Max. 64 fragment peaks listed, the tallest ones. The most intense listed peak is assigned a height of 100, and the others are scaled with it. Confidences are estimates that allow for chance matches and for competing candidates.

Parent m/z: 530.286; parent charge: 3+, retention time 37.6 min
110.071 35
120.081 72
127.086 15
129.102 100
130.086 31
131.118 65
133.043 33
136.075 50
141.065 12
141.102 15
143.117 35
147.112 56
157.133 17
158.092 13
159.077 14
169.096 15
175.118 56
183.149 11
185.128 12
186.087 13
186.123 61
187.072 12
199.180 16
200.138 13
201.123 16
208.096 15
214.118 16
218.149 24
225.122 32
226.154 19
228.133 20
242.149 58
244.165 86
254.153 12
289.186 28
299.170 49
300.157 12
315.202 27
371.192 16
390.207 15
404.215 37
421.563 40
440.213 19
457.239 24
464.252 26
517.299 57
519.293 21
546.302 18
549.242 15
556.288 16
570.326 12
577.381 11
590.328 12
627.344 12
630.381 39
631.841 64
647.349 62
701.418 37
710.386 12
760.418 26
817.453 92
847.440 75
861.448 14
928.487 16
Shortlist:
  KVDNIGTC(+57.02)ALIDAAK [0.99]
PTMs: carbamidomethylation on C8
Protein: NAD(P)-binding domain-containing protein (PHATRDRAFT_10747, B7FUD8)
Measured neutral mass: 1587.836 Da
Peaks accounted for:
m/z 129.10: y1-H2O+
m/z 517.30: y5+
m/z 147.11: y1+
m/z 630.38: y6+
m/z 404.22: y4+
m/z 701.42: y7+
m/z 133.04: C(cam) immonium
m/z 130.09: y1-NH3+
m/z 289.19: y3+
m/z 315.20: a3+
m/z 218.15: y2+
m/z 457.24: b4+
m/z 440.21: b4-NH3+
m/z 371.19: IDAA internal
m/z 201.12: y2-NH3+
m/z 861.45: y8+
m/z 200.14: y2-H2O+
m/z 570.33: b5+
m/z 300.16: IDA internal
m/z 710.39: b7-H2O+
m/z 627.34: b6+

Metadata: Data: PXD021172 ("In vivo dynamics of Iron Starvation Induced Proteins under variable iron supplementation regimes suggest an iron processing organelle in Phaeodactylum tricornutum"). The sample was sourced from Phaeodactylum tricornutum. Conditions of this sample: material: cells. Enzyme: trypsin. The instrument was Q Exactive Plus.